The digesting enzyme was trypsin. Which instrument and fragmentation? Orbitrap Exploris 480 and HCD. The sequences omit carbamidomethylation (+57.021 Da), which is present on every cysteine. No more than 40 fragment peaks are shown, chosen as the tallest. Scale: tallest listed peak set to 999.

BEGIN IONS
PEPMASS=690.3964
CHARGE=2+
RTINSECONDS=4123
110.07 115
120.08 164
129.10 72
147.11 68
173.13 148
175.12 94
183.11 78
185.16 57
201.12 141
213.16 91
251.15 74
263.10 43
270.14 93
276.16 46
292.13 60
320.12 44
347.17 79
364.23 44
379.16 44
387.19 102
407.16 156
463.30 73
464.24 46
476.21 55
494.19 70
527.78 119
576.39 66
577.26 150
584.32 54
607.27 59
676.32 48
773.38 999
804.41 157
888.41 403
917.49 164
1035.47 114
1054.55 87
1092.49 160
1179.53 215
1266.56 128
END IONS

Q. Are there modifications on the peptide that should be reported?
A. No, none.

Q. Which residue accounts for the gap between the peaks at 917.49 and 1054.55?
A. Gap: 137.06 | Match: histidine (H) | Residue mass: 137.06

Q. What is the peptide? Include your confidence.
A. VLLHLISAQEEK
Reliability: near certain, 99%

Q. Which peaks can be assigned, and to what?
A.
ion	m/z
immonium H	110.07
y1-H2O	129.10
y1	147.11
a2	185.16
b2	213.16
y2	276.16
internal LLH	364.23
b4	463.30
y9^2+	527.78
b5	576.39
y10^2+	584.32
y7	804.41
y8	917.49
y9	1054.55
Probably co-isolated: LSSGFDPVTEGDR, 2+, precursor 690.32. Ions: y1 175.12, b2 201.12, y3 347.17, y4 476.21, y5 577.26, b6 607.27, y6 676.32, y7 773.38, y8 888.41, y9 1035.47, y10 1092.49, y11 1179.53, y12 1266.56